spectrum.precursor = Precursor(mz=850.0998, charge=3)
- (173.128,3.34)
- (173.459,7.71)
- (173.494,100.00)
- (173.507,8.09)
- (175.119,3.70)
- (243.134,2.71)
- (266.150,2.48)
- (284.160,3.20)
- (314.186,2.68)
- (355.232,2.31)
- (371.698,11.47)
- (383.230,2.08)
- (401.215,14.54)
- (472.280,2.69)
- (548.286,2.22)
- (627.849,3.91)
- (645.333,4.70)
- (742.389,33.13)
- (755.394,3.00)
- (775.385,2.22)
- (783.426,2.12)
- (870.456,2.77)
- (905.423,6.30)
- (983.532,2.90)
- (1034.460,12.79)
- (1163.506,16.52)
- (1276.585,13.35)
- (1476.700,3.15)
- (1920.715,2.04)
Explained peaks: 175.119 is y1 +R, 401.215 is y3 +PE, 548.286 is y4 +F, 645.333 is y5 +P, 742.389 is y6 +P, 371.698 is y6++, 905.423 is y7 +M(diox), 1034.460 is y8 +E, 1163.506 is y9 +E, 1276.585 is y10 +L, 1476.700 is y12 +TV, 472.280 is b5, 775.385 is b8 +STD, 284.160 is b3-H2O, 383.230 is b4-H2O, 870.456 is b9-H2O, 983.532 is b10-H2O, 173.128 is a2, 243.134 is internal-LE
Proposed peptides:
1. LSTVASTDILATVLEEM(diox)PPFPER: good
Modifications: dioxidation on M17
Mass error: -0.1 ppm
Explained intensity: 52%
Backbone bonds with an ion: 12 of 22
Observed mass: 2547.278 Da
Residues the ladder does not order: L1-A5, S6-D8, I9-A11, T12-V13, P21-E22

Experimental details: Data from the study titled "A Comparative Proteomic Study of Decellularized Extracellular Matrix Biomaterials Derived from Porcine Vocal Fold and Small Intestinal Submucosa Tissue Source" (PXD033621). Species: Sus scrofa. Conditions of this sample: material: small intestinal submucosa; treatment: decellularized (commercial). Digestion protease: trypsin. MS instrument: Orbitrap Fusion.